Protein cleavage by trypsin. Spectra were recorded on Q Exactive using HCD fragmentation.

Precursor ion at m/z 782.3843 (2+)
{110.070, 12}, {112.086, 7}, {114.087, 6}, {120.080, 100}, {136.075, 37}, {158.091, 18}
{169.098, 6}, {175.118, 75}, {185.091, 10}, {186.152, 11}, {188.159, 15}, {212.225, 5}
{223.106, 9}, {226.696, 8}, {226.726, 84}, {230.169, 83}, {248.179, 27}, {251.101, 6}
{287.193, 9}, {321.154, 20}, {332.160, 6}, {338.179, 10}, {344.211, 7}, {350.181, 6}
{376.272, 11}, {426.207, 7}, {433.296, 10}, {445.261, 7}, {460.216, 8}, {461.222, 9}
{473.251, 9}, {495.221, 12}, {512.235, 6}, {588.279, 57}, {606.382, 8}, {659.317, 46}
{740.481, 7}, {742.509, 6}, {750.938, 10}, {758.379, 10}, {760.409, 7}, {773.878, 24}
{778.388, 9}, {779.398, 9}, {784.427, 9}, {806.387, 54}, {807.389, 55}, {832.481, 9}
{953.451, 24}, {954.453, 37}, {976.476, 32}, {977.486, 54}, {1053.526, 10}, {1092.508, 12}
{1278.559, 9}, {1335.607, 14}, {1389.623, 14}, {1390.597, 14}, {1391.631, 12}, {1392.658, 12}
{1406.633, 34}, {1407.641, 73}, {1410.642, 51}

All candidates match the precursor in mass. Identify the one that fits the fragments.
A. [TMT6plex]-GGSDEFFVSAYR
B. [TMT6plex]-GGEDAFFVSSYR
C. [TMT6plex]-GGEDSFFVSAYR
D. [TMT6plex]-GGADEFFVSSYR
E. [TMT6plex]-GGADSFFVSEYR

B, that is, [TMT6plex]-GGEDAFFVSSYR.

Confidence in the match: 99%
Marked peaks:
  120.08 F immonium
  230.17 tag ion
  175.12 y1
  588.28 b4
  807.39 b6 iso1
  806.39 b6
  659.32 b5
  136.08 Y immonium
  976.48 y8
  773.88 parent-NH3++
  953.45 b7
  321.15 y2-NH3
  158.09 y1-NH3
  1389.62 b11
  495.22 y4-NH3
  338.18 y2
  758.38 y6
  223.11 internal-SY-CO
  287.19 b1
  473.25 b3
  778.39 a6
  445.26 a3
  344.21 b2
  112.09 R-NH3 immonium
  512.24 y4
  251.10 internal-SY